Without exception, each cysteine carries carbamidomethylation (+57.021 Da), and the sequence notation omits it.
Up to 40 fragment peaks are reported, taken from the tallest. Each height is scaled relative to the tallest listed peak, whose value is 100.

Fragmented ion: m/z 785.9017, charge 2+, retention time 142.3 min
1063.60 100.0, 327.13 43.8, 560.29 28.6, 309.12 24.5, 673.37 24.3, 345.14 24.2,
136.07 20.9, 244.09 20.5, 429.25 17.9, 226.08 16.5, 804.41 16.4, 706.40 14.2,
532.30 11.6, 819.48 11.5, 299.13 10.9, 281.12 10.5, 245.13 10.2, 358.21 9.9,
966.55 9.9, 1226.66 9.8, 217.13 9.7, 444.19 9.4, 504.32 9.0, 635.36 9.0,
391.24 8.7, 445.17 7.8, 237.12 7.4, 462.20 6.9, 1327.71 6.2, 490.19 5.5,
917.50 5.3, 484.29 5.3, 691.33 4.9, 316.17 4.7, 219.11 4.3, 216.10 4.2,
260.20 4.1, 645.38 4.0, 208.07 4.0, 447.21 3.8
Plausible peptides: {"ENTYPFLAMIMLK": "firm"}
Modified residues: none; Elemental formula: C73H115N15O19S2; Mass error: -3.0 ppm; Source protein: FAS-associated factor 2 (FAF2, Q96CS3); Species: Homo sapiens; Observed mass: 1569.789 Da; Order not shown by the fragments: E1-N2, L12-K13
Peaks accounted for:
260.20 y2
391.24 y3
504.32 y4
635.36 y5
706.40 y6
819.48 y7
966.55 y8
1063.60 y9
532.30 y9 2+
1226.66 y10
1327.71 y11
244.09 b2
345.14 b3
226.08 b2-H2O
327.13 b3-H2O
490.19 b4-H2O
216.10 a2
217.13 int. PF-CO
245.13 int. PF
316.17 int. LAM
358.21 int. PFL
429.25 int. PFLA
447.21 int. AMIM
560.29 int. PFLAM
673.37 int. PFLAMI
136.07 Imm-Y

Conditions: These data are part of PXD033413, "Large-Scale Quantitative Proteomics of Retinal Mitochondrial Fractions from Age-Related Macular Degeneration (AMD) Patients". Sample from Homo sapiens. Recorded for this sample: material: retinal pigment epithelium, organelle-enriched fraction; clinical group: no AMD (Minnesota Grading System stage 1). Protein cleavage by trypsin. Acquisition instrument: Orbitrap Fusion Lumos.